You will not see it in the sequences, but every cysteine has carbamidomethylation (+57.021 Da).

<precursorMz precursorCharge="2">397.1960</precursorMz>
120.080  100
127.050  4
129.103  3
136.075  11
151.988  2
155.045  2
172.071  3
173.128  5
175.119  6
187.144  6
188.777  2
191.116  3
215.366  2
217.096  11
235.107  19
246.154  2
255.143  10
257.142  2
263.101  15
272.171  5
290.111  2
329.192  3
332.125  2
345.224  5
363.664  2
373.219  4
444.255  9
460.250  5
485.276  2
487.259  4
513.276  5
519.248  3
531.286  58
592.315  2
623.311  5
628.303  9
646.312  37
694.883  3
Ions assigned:
175.12 y1
272.17 y2
373.22 y3
444.26 y4
531.29 y5
646.31 y6
263.10 b2
255.14 y2-NH3
513.28 y5-H2O
257.14 y5-H2O(2+)
628.30 y6-H2O
332.13 b3-H2O
235.11 a2
120.08 Imm-F
What it could be:
1) FDSATPR - 0.99
Modified residues: none | Error: +1.0 ppm | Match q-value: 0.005

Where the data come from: Sample species: Caenorhabditis elegans. Sample details: material: embryos; treatment: heat stress (26 °C); extract: GFP-Trap immunoprecipitation. Cleaved with trypsin. The peptide ions were fragmented by HCD; the mass spectrometer was Orbitrap Exploris 480.